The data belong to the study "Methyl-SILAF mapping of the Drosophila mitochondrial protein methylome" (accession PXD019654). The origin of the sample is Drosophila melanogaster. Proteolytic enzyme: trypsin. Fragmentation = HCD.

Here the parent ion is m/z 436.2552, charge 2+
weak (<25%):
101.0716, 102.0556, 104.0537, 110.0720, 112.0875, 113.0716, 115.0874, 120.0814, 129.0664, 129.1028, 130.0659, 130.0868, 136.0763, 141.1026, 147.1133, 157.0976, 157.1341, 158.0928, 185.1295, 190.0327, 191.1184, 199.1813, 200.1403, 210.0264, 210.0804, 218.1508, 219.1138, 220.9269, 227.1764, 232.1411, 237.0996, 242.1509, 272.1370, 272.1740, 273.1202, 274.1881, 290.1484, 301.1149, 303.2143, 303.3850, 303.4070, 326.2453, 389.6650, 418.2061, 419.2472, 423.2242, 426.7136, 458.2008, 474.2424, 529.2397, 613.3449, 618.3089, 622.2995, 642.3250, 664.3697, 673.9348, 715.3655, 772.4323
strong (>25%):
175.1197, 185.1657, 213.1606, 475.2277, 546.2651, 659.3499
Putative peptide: VILAGGADR
Chance of being right: 0.99
Chemical formula: C37H66N12O12
Explained intensity: 70%
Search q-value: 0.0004
Protein: LD44914p (Dmel\CG1635, Q95TK5)
Protein positions: 247-255
Species: Drosophila melanogaster
Observed mass: 870.496 Da
Labelled peaks: y1 +R = 175.1197 | y2 +D = 290.1484 | y4 +GA = 418.2061 | y5 +G = 475.2277 | y6 +A = 546.2651 | y7 +L = 659.3499 | y8 +I = 772.4323 | b2 +VI = 213.1606 | b3 +L = 326.2453 | y1-NH3 = 158.0928 | y2-H2O = 272.1370 | y2-NH3 = 273.1202 | y5-NH3 = 458.2008 | y6-NH3 = 529.2397 | y7-NH3 = 642.3250 | a2 = 185.1657 | int. AG-CO = 101.0716 | int. AG = 129.0664 | int. LA-CO = 157.1341 | int. LA = 185.1295 | int. IL-CO = 199.1813 | int. IL = 227.1764 | int. LAG = 242.1509 | int. GGAD = 301.1149 | imm(R-NH3) = 112.0875